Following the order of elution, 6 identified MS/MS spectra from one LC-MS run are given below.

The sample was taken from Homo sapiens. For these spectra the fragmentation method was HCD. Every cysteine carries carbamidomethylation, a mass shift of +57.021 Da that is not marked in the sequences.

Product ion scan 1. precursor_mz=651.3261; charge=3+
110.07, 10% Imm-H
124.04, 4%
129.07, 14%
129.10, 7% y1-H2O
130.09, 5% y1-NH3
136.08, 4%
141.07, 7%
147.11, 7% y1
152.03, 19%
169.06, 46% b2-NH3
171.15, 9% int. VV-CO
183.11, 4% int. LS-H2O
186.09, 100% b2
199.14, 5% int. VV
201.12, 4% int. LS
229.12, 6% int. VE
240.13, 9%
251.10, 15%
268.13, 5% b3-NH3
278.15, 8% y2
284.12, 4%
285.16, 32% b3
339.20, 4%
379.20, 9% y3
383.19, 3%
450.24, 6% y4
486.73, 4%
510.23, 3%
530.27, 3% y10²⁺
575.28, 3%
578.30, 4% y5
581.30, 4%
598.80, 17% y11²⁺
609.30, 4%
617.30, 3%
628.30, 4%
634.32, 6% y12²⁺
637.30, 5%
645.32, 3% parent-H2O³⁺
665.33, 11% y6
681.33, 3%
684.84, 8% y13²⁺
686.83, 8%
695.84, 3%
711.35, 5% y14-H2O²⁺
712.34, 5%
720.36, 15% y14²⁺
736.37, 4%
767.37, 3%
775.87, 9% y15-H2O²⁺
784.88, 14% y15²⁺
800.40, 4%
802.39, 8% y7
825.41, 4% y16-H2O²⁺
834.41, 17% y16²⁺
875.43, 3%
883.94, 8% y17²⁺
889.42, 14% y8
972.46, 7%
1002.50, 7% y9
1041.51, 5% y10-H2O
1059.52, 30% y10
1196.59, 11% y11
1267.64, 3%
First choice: GQVVEATAHGLSHSQATMK
Confidence in the match: near certain

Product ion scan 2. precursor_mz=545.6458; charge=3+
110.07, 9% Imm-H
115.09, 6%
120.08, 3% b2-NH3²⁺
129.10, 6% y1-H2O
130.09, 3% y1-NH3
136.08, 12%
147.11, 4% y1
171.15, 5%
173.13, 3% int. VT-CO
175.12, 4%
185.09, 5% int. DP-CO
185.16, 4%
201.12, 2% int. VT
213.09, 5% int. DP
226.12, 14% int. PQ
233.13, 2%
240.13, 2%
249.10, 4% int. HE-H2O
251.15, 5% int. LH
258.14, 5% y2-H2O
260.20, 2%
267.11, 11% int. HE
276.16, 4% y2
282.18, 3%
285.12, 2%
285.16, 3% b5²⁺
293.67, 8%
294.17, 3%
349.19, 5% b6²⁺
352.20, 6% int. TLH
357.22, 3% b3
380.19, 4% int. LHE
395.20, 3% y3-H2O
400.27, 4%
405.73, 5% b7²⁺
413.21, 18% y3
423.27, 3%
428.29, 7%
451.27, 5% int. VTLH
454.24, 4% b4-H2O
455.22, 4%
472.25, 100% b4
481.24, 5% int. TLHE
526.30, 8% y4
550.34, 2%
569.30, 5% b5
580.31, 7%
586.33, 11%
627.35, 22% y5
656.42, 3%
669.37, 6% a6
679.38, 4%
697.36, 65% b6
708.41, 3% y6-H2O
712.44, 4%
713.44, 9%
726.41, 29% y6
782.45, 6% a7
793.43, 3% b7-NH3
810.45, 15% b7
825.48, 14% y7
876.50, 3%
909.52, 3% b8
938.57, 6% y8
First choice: RVTDPQLVVTLHEK
Confidence in the match: near certain

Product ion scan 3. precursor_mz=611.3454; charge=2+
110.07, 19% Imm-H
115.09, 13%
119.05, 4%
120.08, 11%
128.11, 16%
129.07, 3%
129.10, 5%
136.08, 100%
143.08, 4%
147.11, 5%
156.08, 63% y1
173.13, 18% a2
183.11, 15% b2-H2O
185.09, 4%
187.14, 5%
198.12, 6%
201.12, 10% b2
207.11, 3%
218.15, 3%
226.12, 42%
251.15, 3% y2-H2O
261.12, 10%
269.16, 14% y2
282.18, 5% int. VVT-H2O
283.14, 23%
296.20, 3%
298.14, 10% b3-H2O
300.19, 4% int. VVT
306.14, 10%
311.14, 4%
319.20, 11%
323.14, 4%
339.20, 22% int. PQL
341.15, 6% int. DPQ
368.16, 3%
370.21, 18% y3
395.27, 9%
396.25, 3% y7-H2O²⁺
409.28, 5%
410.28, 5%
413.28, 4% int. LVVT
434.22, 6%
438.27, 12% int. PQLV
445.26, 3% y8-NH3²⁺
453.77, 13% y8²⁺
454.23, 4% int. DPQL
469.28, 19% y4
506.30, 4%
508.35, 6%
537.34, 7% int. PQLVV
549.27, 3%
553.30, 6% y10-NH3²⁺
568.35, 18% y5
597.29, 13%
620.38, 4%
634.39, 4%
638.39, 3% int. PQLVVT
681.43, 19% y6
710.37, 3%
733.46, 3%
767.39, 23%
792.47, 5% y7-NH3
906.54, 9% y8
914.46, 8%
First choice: VTDPQLVVTLH
Confidence in the match: near certain

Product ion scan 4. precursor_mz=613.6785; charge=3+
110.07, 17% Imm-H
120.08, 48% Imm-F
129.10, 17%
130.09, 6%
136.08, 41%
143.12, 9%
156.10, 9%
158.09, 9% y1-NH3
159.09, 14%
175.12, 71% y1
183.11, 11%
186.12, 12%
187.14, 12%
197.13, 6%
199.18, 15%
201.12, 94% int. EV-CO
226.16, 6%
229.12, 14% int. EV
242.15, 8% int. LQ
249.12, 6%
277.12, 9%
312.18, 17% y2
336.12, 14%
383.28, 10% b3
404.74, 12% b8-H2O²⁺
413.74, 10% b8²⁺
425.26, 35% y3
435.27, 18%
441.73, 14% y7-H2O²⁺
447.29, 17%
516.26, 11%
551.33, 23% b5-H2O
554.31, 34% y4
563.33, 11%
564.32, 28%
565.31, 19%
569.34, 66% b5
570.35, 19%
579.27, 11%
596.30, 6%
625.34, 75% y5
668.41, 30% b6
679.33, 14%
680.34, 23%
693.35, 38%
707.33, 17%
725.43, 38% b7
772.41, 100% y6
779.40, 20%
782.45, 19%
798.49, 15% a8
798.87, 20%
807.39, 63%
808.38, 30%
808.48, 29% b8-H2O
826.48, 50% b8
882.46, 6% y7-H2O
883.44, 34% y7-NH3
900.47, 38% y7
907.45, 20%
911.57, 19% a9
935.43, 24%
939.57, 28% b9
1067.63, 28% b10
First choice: RLLGEVGTLQFAELHR
Confidence in the match: near certain

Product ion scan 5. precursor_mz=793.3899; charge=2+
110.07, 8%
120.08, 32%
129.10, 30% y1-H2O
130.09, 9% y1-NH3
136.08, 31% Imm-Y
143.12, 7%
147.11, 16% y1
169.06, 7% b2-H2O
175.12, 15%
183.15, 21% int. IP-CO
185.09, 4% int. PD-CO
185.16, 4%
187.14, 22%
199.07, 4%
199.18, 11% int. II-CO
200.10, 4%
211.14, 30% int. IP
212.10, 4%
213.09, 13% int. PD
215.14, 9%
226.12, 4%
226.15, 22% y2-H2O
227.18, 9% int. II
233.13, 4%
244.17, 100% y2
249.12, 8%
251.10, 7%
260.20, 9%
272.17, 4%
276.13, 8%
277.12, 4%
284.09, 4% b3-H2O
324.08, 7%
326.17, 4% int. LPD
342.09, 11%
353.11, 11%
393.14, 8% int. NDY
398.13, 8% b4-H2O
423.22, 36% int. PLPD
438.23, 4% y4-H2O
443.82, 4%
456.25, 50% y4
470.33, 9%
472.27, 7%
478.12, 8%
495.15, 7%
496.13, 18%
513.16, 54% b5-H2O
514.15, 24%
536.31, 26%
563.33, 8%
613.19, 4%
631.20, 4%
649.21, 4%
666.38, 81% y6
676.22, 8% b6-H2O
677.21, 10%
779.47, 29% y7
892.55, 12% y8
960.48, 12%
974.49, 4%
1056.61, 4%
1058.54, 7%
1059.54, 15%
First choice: EGDNDYIIPLPDPK
Confidence in the match: very likely

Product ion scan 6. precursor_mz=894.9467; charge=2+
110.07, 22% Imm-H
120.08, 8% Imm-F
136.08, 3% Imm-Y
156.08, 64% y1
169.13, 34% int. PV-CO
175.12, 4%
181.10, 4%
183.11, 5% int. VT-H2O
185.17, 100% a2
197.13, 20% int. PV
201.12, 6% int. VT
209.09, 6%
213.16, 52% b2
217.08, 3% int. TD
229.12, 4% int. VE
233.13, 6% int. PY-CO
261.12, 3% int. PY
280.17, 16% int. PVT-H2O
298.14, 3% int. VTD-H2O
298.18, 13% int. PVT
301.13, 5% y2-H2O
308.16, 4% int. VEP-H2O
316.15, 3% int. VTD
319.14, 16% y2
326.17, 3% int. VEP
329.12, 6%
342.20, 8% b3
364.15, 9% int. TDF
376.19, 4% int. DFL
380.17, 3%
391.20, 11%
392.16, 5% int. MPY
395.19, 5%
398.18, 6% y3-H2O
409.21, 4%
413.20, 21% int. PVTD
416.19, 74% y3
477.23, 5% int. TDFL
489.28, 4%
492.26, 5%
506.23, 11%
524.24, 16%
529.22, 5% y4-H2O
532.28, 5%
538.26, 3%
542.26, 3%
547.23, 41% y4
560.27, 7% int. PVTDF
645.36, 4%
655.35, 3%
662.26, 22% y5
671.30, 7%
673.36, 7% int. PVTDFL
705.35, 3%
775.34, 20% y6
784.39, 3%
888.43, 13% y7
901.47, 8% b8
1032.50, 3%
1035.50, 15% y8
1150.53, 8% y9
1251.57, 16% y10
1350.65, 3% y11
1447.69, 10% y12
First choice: LVEPVTDFLLDMPYH
Confidence in the match: near certain